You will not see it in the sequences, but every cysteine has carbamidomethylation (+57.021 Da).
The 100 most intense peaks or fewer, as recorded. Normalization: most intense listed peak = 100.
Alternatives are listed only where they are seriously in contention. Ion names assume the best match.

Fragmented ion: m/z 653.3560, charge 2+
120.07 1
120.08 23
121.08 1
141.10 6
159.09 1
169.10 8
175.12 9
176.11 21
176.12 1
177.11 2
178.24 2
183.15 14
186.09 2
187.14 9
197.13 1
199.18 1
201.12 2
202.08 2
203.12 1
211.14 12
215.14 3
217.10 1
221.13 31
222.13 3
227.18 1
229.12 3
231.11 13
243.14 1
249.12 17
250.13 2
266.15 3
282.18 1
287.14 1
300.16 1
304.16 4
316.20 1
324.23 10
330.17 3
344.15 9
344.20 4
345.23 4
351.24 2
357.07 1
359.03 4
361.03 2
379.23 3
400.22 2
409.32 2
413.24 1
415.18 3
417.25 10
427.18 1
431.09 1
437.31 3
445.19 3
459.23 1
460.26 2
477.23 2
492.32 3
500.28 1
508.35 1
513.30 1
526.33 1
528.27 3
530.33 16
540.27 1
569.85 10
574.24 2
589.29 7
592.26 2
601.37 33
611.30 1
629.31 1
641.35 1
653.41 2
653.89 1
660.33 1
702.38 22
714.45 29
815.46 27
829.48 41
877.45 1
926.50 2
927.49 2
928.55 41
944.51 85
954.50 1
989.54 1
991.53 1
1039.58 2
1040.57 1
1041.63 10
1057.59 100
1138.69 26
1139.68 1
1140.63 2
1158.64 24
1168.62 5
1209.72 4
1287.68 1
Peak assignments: 175.12 (y1 +R); 304.16 (y2 +E); 417.25 (y3 +L); 530.33 (y4 +L); 601.37 (y5 +A); 714.45 (y6 +L); 829.48 (y7 +D); 944.51 (y8 +D); 1057.59 (y9 +L); 1158.64 (y10 +T); 249.12 (b2 +FT); 477.23 (b4 +LD); 592.26 (b5 +D); 287.14 (y2-NH3); 400.22 (y3-NH3); 513.30 (y4-NH3); 926.50 (y8-H2O); 1039.58 (y9-H2O); 1040.57 (y9-NH3); 1140.63 (y10-H2O); 231.11 (b2-H2O); 344.20 (b3-H2O); 459.23 (b4-H2O); 221.13 (a2); 187.14 (internal-TL-CO); 197.13 (internal-TL-H2O); 199.18 (internal-LL-CO); 201.12 (internal-LD-CO); 215.14 (internal-TL); 227.18 (internal-LL); 229.12 (internal-LD); 243.14 (internal-LE); 300.16 (internal-DLA); 330.17 (internal-TLD); 344.15 (internal-LDD); 413.24 (internal-DLAL); 415.18 (internal-DDLA); 445.19 (internal-TLDD); 120.08 (F immonium); 121.08 (F immonium iso1); 176.12 (y1 iso1); 222.13 (a2 iso1); 250.13 (b2 iso1)
Sequence: FTLDDLALLER
Confidence: 99%
Modifications: none
Monoisotopic mass: 1304.6976 Da
Mass error: -0.1 ppm
Explained intensity: 63%
Bonds covered: 10 of 10
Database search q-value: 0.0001
Source protein: UDP-glucose:glycoprotein glucosyltransferase (LOC113492729, A0A7E5VCZ8)
Taxon: Trichoplusia ni
Observed mass: 1304.697 Da

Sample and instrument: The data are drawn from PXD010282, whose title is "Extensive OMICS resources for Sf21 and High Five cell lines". The study's record names Spodoptera frugiperda and Trichoplusia ni. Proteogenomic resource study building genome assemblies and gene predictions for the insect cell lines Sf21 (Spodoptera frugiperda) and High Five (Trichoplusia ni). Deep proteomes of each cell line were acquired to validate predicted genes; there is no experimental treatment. Sample conditions: strain: High Five; material: cells; extract: tryptic peptides, high pH reversed-phase prefractionated; method: MaxQuant Andromeda peak list, HCD FTMS. The proteins had been digested by trypsin. These are deconvoluted peaks, so an ion of higher charge, the precursor included, can appear at its 1+ m/z.